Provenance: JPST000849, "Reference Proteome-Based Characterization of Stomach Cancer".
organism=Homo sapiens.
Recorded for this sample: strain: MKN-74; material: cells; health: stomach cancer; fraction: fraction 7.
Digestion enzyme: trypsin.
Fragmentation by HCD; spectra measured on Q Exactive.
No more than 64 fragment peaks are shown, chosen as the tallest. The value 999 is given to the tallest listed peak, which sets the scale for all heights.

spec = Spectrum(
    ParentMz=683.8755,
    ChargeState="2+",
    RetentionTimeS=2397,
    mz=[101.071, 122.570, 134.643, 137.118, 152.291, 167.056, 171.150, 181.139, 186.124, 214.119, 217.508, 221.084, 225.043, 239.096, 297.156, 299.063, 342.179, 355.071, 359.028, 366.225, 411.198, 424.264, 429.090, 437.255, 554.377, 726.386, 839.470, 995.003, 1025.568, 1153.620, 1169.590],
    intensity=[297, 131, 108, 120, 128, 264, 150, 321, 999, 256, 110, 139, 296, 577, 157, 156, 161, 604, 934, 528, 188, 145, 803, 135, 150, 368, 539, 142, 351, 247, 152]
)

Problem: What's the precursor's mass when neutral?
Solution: (m/z − 1.00728) × 2 = 1365.736 Da.

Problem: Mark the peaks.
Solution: 101.07 (Q immonium) | 186.12 (a2) | 214.12 (b2) | 342.18 (b3) | 366.23 (y3) | 411.20 (b4-18) | 437.26 (y4) | 726.39 (y7) | 839.47 (y8) | 1025.57 (y10) | 1153.62 (y11)

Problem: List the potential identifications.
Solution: NVQSVITTSAPNK[+8.0142]
Certainty: 99%
Competing matches: none

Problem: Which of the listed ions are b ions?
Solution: b2 and b3.

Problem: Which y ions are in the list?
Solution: y3, y4, y7, y8, y10 and y11.

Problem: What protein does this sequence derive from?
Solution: Integrator complex subunit 2 (INTS2, Q9H0H0), residues 965 to 977.

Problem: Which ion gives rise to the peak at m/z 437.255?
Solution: That's y4 at m/z 437.255, in other words the last 4 residues (APNK), charge 1+.